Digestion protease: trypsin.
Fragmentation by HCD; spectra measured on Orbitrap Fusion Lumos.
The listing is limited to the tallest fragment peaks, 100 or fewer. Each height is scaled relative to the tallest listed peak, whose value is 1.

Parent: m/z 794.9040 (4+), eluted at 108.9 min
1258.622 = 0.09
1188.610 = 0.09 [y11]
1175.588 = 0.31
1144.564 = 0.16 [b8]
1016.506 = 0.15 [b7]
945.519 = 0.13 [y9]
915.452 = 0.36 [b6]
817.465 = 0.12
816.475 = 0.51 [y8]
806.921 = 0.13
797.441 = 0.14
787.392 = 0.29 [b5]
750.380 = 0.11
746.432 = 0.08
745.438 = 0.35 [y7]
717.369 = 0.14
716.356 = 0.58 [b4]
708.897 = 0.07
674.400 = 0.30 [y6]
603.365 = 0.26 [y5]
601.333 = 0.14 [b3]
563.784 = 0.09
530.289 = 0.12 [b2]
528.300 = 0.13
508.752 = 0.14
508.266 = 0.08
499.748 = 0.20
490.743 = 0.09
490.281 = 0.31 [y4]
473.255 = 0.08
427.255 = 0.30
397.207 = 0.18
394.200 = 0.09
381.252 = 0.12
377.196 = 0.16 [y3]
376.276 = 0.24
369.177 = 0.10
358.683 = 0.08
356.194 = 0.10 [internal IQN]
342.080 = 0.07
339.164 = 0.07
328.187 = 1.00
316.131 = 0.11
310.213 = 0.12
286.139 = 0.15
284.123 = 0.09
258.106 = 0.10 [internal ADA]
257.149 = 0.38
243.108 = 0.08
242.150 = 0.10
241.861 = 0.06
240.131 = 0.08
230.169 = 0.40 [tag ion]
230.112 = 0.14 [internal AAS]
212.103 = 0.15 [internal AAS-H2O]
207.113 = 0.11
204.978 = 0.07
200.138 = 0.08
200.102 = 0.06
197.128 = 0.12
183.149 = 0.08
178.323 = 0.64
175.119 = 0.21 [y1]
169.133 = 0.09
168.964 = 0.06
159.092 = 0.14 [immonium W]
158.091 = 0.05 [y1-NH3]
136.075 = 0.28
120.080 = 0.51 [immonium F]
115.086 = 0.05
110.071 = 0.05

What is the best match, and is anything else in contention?
[TMT6plex]-NWADAQTQIQNIAASFDQEAAAILMAR (prob. 99%)

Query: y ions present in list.
y1, y3, y4, y5, y6, y7, y8, y9 and y11.

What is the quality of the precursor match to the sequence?
The deviation from the calculated m/z of 794.9054 is -1.7 ppm.